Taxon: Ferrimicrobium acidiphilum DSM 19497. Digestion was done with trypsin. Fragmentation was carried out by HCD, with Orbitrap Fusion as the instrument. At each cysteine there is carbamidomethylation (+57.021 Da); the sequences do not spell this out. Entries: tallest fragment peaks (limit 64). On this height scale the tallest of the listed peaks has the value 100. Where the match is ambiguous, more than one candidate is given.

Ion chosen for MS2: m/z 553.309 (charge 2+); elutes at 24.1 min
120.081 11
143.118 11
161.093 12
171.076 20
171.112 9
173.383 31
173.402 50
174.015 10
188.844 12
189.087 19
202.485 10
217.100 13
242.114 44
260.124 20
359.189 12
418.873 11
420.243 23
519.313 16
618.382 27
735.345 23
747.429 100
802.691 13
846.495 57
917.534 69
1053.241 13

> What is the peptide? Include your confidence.
STAVEVVSVSK [high, 99%]

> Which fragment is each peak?
143.118 -> internal AV-CO, 161.093 -> a2, 171.076 -> b2-H2O, 171.112 -> internal AV, 189.087 -> b2, 242.114 -> b3-H2O, 260.124 -> b3, 359.189 -> b4, 420.243 -> y4, 519.313 -> y5, 618.382 -> y6, 747.429 -> y7, 846.495 -> y8, 917.534 -> y9

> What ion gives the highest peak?
The peak at m/z 747.429 is the ion y7, which here means the last 7 residues (EVVSVSK), charge 1+.

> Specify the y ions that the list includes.
y4, y5, y6, y7, y8 and y9.